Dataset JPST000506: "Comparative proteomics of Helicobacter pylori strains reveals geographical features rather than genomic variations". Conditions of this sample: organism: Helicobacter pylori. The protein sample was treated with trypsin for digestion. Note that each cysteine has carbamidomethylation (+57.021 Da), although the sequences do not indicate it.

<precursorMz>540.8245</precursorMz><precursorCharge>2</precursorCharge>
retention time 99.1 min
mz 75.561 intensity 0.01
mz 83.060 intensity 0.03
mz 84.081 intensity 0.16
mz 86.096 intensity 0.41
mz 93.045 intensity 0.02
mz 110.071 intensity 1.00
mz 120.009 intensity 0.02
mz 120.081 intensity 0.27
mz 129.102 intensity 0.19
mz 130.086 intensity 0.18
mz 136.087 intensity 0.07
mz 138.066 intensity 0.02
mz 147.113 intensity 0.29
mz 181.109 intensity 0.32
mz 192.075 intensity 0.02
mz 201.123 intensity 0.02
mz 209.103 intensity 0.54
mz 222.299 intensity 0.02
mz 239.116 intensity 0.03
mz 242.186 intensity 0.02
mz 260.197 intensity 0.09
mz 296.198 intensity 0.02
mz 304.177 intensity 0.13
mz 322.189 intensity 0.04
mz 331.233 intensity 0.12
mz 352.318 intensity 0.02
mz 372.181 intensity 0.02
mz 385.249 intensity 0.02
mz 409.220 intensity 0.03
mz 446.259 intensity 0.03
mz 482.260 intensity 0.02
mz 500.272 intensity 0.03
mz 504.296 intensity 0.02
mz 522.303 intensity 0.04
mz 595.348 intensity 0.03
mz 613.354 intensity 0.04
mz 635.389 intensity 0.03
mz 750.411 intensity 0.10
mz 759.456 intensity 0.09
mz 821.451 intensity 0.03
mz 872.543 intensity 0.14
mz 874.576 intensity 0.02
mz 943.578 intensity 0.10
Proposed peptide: HALSLLDALK
Confidence in the match: 80%
Close rivals: HAISLLDALK (confidence 20%)
Neutral mass: 1079.634 Da
Assigned peaks under the best match: y1 (147.11), y2 (260.20), y3 (331.23), y4 (446.26), y7 (759.46), y8 (872.54), y9 (943.58), b2 (209.10), b3 (322.19), b4 (409.22), b5 (522.30), b6 (635.39), b7 (750.41), b8 (821.45), y1-H2O (129.10), y1-NH3 (130.09), y2-H2O (242.19), b3-H2O (304.18), b5-H2O (504.30), a2 (181.11), LS internal (201.12), imm(K-NH3) (84.08), imm(L/I) (86.10), imm(H) (110.07)